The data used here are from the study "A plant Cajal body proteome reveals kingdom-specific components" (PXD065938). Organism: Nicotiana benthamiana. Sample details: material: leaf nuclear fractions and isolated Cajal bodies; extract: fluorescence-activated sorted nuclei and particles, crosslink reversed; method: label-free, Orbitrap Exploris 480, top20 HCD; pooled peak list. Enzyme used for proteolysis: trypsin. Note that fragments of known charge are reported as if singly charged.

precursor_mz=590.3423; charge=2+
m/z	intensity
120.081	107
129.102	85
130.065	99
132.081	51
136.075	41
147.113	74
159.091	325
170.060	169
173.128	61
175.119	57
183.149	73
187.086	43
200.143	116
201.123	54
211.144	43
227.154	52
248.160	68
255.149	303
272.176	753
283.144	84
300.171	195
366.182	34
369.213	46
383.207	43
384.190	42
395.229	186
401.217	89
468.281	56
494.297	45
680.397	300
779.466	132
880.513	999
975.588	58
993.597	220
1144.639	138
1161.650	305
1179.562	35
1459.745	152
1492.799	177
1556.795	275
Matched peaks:
- 147.113: y1+
- 248.160: y2+
- 395.229: y3+
- 494.297: y4+
- 680.397: y6+
- 779.466: y7+
- 880.513: y8+
- 993.597: y9+
- 300.171: b2+
- 401.217: b3+
- 129.102: y1-H2O+
- 975.588: y9-H2O+
- 383.207: b3-H2O+
- 272.176: a2+
- 173.128: int TV-CO
- 201.123: int TV
- 120.081: imm. F
- 159.091: imm. W
Assignment: WLTVVSVFTK
Conf.: 99%
PTMs: none | Chemical formula: C58H90N12O14 | Theoretical neutral mass: 1178.6699 Da | Intensity explained: 61% | Bonds covered: 8 of 9 | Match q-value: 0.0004